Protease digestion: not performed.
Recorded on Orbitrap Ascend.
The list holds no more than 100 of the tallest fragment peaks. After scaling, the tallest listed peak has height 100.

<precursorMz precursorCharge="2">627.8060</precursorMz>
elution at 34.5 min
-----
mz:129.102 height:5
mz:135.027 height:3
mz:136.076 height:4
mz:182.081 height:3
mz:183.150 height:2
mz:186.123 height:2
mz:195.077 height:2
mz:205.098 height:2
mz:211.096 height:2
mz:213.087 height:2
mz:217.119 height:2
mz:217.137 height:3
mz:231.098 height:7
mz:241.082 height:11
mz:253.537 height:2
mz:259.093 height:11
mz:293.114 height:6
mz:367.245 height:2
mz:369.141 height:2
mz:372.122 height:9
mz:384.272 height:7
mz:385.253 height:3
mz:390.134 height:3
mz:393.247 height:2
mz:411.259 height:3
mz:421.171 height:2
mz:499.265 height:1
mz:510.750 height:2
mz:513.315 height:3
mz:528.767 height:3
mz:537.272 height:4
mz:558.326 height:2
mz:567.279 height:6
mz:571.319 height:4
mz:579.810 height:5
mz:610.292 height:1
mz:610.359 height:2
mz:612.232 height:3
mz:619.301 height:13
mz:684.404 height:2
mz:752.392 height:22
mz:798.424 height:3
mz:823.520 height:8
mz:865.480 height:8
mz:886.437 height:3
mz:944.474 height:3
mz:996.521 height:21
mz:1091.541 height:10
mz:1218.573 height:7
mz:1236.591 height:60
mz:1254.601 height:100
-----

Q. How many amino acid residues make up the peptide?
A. The peptide has 10 residues.

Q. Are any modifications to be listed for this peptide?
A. No, none to report.

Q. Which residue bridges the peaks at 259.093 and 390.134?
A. The gap amounts to 131.041; the matching residue is methionine (M) at residue mass 131.040.

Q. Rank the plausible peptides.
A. EEMLGKKQEY (confidence 99%)

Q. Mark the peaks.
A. 182.081 y1, 567.279 y4, 752.392 y6, 865.480 y7, 996.521 y8, 259.093 b2, 390.134 b3, 537.272 b9 2+, 293.114 y2-H2O, 421.171 y3-H2O, 241.082 b2-H2O, 372.122 b3-H2O, 798.424 b7-H2O, 231.098 a2, 1254.601 p, 136.076 Imm-Y

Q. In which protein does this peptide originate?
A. Charged multivesicular body protein 4c (CHMP4C, Q96CF2), residues 33 to 42.

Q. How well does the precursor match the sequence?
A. The calculated value is m/z 627.8054, and the resulting error is +1.0 ppm.

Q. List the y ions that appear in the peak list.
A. y1, y4, y6, y7 and y8.